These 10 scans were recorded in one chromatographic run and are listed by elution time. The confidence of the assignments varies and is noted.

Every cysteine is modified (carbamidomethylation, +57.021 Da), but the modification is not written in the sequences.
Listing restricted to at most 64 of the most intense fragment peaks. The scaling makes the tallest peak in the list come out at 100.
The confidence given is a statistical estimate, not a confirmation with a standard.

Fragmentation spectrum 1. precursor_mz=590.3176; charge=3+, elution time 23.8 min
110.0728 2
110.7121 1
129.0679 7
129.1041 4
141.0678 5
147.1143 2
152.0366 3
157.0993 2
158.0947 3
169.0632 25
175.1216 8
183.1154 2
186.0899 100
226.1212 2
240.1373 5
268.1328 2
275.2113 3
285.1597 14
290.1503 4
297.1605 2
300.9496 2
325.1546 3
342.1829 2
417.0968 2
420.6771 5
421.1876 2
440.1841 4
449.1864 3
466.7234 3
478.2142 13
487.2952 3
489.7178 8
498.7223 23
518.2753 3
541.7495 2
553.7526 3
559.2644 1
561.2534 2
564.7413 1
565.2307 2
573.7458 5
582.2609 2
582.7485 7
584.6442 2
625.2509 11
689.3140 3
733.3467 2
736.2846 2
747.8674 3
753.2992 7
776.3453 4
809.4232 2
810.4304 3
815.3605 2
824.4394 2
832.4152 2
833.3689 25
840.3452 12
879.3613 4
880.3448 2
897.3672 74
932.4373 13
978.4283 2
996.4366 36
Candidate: TGSKTEEVIAEHPDKK (0.90)
Calculated mass: 1767.9003 Da | Bond coverage: 6 of 15
Matched peaks: imm H (110.0728) | y1-H2O (129.1041) | b2-H2O (141.0678) | y1 (147.1143) | y2 (275.2113) | y4 (487.2952) | p-NH3 3+ (584.6442) | b7 (733.3467) | b14 2+ (747.8674) | y7 (824.4394) | b8 (832.4152)

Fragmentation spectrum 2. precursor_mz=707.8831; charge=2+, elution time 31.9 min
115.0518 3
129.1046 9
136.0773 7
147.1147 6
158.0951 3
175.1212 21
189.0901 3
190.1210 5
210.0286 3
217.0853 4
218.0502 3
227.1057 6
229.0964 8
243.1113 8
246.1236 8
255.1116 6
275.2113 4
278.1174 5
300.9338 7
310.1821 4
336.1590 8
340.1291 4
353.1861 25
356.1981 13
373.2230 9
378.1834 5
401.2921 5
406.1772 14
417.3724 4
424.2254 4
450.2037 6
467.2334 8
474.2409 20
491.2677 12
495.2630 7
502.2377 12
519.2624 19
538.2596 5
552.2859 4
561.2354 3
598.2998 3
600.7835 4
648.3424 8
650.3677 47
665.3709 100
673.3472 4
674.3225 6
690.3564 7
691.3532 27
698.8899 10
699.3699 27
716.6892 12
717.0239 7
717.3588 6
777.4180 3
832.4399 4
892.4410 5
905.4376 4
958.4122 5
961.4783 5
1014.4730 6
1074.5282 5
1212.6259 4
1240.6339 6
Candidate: DRVNQQGSELIR (0.90)
Calculated mass: 1413.7324 Da | Bond coverage: 3 of 11
Matched peaks: y1-NH3 (158.0951) | y1 (175.1212) | b2-NH3 (255.1116) | y3 (401.2921) | y11 2+ (650.3677) | p-NH3 2+ (699.3699) | b9 (1014.4730) | b11 (1240.6339)

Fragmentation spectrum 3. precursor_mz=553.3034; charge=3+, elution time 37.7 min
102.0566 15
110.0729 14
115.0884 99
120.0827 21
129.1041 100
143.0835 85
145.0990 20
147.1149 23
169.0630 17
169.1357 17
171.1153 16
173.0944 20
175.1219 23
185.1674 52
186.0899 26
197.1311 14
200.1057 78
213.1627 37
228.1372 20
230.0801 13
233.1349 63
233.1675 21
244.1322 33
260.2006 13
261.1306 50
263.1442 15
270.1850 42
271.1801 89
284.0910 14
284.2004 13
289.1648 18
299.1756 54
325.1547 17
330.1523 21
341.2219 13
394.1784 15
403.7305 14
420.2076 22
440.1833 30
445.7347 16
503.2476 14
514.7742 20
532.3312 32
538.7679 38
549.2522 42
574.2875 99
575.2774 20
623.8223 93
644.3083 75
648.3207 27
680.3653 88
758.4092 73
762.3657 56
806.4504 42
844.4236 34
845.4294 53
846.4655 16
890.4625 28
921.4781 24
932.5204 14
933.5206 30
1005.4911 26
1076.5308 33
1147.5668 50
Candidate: AAGVIVAADKNVEMNR (0.99)
Calculated mass: 1656.8617 Da | Bond coverage: 14 of 15
Matched peaks: imm E (102.0566) | a2 (115.0884) | b2 (143.0835) | VA internal (171.1153) | y1 (175.1219) | VI-CO internal (185.1674) | b3 (200.1057) | VI internal (213.1627) | AGV internal (228.1372) | DK internal (244.1322) | GVI internal (270.1850) | a4 (271.1801) | IVA internal (284.2004) | y2 (289.1648) | b4 (299.1756) | AGVI internal (341.2219) | y3 (420.2076) | y7 2+ (445.7347) | y8 2+ (503.2476) | y9 2+ (538.7679) | y4 (549.2522) | y10 2+ (574.2875) | y11 2+ (623.8223) | y5 (648.3207) | y12 2+ (680.3653) | y14 2+ (758.4092) | y6 (762.3657) | y7 (890.4625) | y8 (1005.4911) | y9 (1076.5308) | y10 (1147.5668)

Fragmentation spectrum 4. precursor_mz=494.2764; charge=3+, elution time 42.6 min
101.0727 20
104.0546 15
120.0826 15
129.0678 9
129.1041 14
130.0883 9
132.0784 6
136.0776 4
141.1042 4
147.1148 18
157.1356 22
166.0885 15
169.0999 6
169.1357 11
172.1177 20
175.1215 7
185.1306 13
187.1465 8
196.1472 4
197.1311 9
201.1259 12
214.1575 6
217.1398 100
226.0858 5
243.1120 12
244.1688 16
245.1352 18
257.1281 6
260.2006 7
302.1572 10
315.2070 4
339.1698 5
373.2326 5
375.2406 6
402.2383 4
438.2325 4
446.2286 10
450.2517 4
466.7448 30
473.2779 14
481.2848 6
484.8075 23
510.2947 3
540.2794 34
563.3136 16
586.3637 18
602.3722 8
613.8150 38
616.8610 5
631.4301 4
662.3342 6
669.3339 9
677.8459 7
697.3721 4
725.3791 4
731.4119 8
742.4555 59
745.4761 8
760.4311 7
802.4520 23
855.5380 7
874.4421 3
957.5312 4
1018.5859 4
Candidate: NQIPAFIEHGVQK (0.90)
Calculated mass: 1479.7834 Da | Bond coverage: 5 of 12
Matched peaks: imm Q (101.0727) | imm F (120.0826) | y1-H2O (129.1041) | y1-NH3 (130.0883) | y1 (147.1148) | b2-NH3 (226.0858) | b2 (243.1120) | b3-NH3 (339.1698) | y10 2+ (563.3136) | y6 (697.3721) | y8 (957.5312)

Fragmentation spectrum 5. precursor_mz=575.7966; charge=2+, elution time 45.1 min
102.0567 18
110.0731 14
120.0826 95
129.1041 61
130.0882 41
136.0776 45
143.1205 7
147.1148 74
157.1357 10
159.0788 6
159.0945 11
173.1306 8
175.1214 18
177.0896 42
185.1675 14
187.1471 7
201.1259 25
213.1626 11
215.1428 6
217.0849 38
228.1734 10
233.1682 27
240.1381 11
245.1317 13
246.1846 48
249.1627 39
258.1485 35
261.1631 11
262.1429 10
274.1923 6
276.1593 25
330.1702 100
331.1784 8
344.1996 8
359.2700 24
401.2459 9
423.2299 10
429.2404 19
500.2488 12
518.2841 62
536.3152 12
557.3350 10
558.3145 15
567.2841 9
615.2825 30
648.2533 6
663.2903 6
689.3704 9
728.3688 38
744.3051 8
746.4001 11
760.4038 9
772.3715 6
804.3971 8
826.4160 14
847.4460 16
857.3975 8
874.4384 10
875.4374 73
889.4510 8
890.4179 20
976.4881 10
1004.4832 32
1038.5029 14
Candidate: DIRDDLFEK (0.65); alternatively DIRDDIFEK (0.30)
Matched peaks under the best match: imm E (102.0567) | imm F (120.0826) | y1-H2O (129.1041) | y1-NH3 (130.0882) | y1 (147.1148) | a2 (201.1259) | LF-CO internal (233.1682) | y2-H2O (258.1485) | LF internal (261.1631) | y2 (276.1593) | y3 (423.2299) | b4 (500.2488) | y8 2+ (518.2841) | y4 (536.3152) | p-NH3 2+ (567.2841) | b5 (615.2825) | b6 (728.3688) | a7 (847.4460) | b7 (875.4374) | a8 (976.4881) | b8 (1004.4832)

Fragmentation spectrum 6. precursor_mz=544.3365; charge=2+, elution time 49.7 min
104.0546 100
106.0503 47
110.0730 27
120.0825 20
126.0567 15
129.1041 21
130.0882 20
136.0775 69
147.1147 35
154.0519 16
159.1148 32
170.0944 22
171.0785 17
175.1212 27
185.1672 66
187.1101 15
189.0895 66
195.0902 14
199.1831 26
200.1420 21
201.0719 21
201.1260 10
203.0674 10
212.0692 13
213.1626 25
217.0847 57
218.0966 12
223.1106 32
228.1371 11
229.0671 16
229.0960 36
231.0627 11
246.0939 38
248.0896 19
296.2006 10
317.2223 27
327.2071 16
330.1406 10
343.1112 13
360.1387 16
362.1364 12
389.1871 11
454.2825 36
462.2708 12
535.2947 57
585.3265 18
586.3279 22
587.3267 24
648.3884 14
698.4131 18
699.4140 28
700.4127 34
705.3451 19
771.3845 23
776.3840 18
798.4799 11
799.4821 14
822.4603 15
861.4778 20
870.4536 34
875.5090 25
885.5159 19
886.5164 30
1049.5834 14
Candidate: VINLLPYQK (0.90)
Calculated mass: 1086.6437 Da | Bond coverage: 4 of 8
Matched peaks: y1-H2O (129.1041) | y1-NH3 (130.0882) | imm Y (136.0775) | y1 (147.1147) | a2 (185.1672) | b2 (213.1626) | b3 (327.2071) | y4 (535.2947) | y7 (875.5090)

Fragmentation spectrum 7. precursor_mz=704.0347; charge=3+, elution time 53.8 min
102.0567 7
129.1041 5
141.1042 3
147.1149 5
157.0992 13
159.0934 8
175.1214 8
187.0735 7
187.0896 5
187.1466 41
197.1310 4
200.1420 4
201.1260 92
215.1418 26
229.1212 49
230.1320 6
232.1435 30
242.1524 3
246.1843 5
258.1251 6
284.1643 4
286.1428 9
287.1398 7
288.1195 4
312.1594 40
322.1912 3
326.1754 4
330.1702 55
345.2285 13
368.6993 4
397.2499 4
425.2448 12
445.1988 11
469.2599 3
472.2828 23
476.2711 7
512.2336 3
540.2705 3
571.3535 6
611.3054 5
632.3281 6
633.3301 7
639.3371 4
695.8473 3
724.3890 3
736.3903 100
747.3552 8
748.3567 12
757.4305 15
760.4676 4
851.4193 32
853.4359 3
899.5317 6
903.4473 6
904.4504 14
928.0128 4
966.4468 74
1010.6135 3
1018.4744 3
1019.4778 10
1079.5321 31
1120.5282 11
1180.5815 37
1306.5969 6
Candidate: TCHIVLEGSDQLWVPEVK (0.90)
Calculated mass: 2109.0565 Da | Bond coverage: 9 of 17
Matched peaks: imm E (102.0567) | y1-H2O (129.1041) | y1 (147.1149) | imm W (159.0934) | y2 (246.1843) | y4 (472.2828) | b4 (512.2336) | y5 (571.3535) | b5 (611.3054) | b6 (724.3890) | y6 (757.4305) | b7 (853.4359)
Likely interfering peptide: DITLDDPYMIGR [z=2] - y1 (175.1214) | b2 (229.1212) | y2 (232.1435) | b3 (330.1702) | y3 (345.2285) | y4 (476.2711) | y5 (639.3371) | y6 (736.3903) | y7 (851.4193) | y8 (966.4468) | y9 (1079.5321) | y10 (1180.5815)

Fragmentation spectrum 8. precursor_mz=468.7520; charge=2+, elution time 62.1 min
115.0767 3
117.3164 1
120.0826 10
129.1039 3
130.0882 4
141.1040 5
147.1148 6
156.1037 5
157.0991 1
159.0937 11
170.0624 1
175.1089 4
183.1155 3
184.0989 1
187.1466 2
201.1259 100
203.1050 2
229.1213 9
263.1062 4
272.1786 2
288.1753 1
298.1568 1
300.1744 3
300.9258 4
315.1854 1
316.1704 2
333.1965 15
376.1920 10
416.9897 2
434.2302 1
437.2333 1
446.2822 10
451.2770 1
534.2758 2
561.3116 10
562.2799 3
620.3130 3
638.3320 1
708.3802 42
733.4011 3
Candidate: DIFDLWK (0.99)
Calculated mass: 935.4753 Da | Bond coverage: 5 of 6
Matched peaks: imm F (120.0826) | y1-H2O (129.1039) | y1-NH3 (130.0882) | y1 (147.1148) | imm W (159.0937) | a2 (201.1259) | b2 (229.1213) | FD internal (263.1062) | LW-CO internal (272.1786) | LW internal (300.1744) | y2-H2O (315.1854) | y2-NH3 (316.1704) | y2 (333.1965) | b3 (376.1920) | y3 (446.2822) | y4 (561.3116) | y5 (708.3802)

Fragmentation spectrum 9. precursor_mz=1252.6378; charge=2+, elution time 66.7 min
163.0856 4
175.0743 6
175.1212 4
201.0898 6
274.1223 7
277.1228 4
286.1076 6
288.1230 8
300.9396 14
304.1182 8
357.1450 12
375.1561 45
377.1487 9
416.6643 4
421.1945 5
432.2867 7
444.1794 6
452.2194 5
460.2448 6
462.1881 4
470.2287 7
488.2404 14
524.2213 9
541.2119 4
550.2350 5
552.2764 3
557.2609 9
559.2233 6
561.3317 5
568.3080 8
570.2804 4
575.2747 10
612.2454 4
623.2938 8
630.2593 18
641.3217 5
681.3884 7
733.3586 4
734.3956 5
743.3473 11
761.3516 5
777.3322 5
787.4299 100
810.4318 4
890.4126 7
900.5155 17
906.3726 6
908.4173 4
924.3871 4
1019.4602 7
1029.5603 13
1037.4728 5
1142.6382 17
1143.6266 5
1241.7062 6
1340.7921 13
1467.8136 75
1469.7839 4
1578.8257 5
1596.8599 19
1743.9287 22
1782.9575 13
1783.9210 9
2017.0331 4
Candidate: SSEAISWFEPEVLEIPEETLAK (0.99)
Calculated mass: 2503.2370 Da | Bond coverage: 15 of 21
Matched peaks: b2 (175.0743) | EA internal (201.0898) | SW internal (274.1223) | FE internal (277.1228) | b3-H2O (286.1076) | SEA internal (288.1230) | b3 (304.1182) | b4-H2O (357.1450) | b4 (375.1561) | SWF internal (421.1945) | y4 (432.2867) | a5 (460.2448) | b5-H2O (470.2287) | b5 (488.2404) | SWFE internal (550.2350) | b6-H2O (557.2609) | y5 (561.3317) | PEVLE internal (568.3080) | PEETL internal (570.2804) | b6 (575.2747) | PEETLA internal (641.3217) | PEVLEI internal (681.3884) | a7 (733.3586) | b7-H2O (743.3473) | b7 (761.3516) | y7 (787.4299) | b8-H2O (890.4126) | y8 (900.5155) | b9-H2O (1019.4602) | y9 (1029.5603) | b9 (1037.4728) | y10 (1142.6382) | y11 (1241.7062) | y13 (1467.8136) | y14 (1596.8599) | y15 (1743.9287) | y17 (2017.0331)

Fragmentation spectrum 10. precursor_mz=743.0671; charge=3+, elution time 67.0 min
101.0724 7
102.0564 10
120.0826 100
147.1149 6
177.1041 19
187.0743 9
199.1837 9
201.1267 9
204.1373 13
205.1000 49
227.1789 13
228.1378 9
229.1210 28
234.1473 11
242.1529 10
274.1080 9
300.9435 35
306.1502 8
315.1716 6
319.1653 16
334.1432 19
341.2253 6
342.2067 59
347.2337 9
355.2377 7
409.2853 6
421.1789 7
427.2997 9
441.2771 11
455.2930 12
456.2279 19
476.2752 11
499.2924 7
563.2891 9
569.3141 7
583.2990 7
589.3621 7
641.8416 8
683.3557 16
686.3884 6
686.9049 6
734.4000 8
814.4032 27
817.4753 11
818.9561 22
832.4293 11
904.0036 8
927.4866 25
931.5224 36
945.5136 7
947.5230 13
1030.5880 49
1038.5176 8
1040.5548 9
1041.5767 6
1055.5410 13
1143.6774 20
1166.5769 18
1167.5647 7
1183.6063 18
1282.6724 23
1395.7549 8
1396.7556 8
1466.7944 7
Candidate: FGESGLGLAIVQQLMNLHDGK (0.99)
Calculated mass: 2226.1467 Da | Bond coverage: 18 of 20
Matched peaks: imm Q (101.0724) | imm E (102.0564) | imm F (120.0826) | y1 (147.1149) | a2 (177.1041) | GE internal (187.0743) | y2 (204.1373) | b2 (205.1000) | VQ internal (228.1378) | QL internal (242.1529) | GES internal (274.1080) | a3 (306.1502) | SGLG internal (315.1716) | y3 (319.1653) | b3 (334.1432) | IVQ internal (341.2253) | LGLA internal (355.2377) | b4 (421.1789) | y4 (456.2279) | y5 (569.3141) | y10-H2O 2+ (583.2990) | y11 2+ (641.8416) | y6 (683.3557) | y7 (814.4032) | y15 2+ (818.9561) | b9 (832.4293) | y17 2+ (904.0036) | y8 (927.4866) | b10 (945.5136) | y18 2+ (947.5230) | y9-NH3 (1038.5176) | y20 2+ (1040.5548) | y9 (1055.5410) | y10-NH3 (1166.5769) | y10 (1183.6063) | y11 (1282.6724) | y12 (1395.7549) | b14-NH3 (1396.7556) | y13 (1466.7944)
Likely interfering peptide: LDLLVNDILELSK [z=2] - b2 (229.1210) | y2 (234.1473) | b3 (342.2067) | y3 (347.2337) | b4 (455.2930) | y4 (476.2752) | y5 (589.3621) | y7 (817.4753) | y8 (931.5224) | y9 (1030.5880) | y10 (1143.6774)

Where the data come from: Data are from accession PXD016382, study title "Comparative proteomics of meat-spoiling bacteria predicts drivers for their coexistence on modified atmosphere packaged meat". Conditions of this sample: material: bacterial cells; medium: meat simulation medium; time: exponential growth phase. Proteolysis: trypsin. These are HCD spectra acquired on Q Exactive HF-X.